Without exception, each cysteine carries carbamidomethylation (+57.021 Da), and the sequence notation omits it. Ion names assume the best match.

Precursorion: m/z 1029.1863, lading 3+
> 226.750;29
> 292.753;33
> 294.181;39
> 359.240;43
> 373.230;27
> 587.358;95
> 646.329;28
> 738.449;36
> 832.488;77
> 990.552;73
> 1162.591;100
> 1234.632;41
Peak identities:
359.240 y3+
738.449 b7+
832.488 y8+
990.552 y10+
1162.591 y12+
Call: NIGAK(ac)LVQDVANNTNEEAGDGTTTATVLAR
Confidence: low
Runners-up: (ac)-NIGAKLVQDVANNTNEEAGDGTTTATVLAR, very low
The peaks do not settle the modification site.

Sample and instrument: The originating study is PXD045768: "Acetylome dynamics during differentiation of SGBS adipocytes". Sampled organism(s): Homo sapiens. Sample conditions: strain: SGBS; material: differentiating adipocytes (cells); treatment: adipogenic differentiation; extract: acetyl-lysine immunoaffinity enriched peptides. Digest: trypsin. Data acquired on Q Exactive HF.